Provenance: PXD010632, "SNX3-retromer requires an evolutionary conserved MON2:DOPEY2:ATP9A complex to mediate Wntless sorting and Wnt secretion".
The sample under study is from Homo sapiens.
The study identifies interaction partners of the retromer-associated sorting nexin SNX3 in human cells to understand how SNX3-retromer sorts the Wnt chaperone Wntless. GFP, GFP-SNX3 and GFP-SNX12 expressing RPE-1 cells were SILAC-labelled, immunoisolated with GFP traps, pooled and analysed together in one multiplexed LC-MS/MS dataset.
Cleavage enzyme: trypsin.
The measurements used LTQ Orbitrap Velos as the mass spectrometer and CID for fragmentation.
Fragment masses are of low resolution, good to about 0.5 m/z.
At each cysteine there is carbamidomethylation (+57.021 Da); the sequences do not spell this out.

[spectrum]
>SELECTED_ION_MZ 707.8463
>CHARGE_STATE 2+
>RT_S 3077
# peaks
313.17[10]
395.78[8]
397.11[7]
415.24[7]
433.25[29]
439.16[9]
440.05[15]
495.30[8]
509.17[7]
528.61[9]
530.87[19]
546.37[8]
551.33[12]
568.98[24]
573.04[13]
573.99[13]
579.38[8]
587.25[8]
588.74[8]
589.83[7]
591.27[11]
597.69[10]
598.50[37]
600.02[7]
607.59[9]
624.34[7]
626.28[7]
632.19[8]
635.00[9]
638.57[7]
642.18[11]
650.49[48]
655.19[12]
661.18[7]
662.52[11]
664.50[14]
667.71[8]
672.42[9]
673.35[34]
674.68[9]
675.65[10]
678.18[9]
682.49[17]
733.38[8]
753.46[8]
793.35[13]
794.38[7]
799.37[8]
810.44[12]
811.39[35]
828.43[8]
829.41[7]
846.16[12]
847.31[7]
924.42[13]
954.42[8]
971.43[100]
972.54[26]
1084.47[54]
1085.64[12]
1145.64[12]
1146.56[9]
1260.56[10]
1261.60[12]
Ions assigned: y3 +YDK(+8) 433.25, y5 +LK(+8) 682.49, y6 +E 811.39, y7 +C 971.43, y8 +I 1084.47, y10^2 +SQ 650.49, b6 733.38, b7 +L 846.16, b9 +K(+8)Y 1145.64, b10 +D 1260.56, y3-H2O 415.24, y4-H2O 551.33, y6-H2O 793.35, b3-H2O 313.17, b5-NH3 587.25, b7-H2O 828.43, y7-NH3 or a8 954.42, b7 M+1 847.31, y7 M+1 972.54, y8 M+1 1085.64, b9 M+1 1146.56
Assignment: DSQICELK(+8)YDK(+8)
Estimated confidence: 0.99
PTMs: a heavy SILAC label on K8 and a heavy SILAC label on K11
Formula: C47[13C]12H95N11[15N]4O22S
Calculated monoisotopic mass: 1413.6781 Da
Precursor mass error: -0.0 ppm
Backbone bonds with an ion: 9 of 10
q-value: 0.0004
Protein match: Mesencephalic astrocyte-derived neurotrophic factor (MANF, P55145)
Neutral mass: 1413.678 Da
Residues whose order the peaks leave open: S2-Q3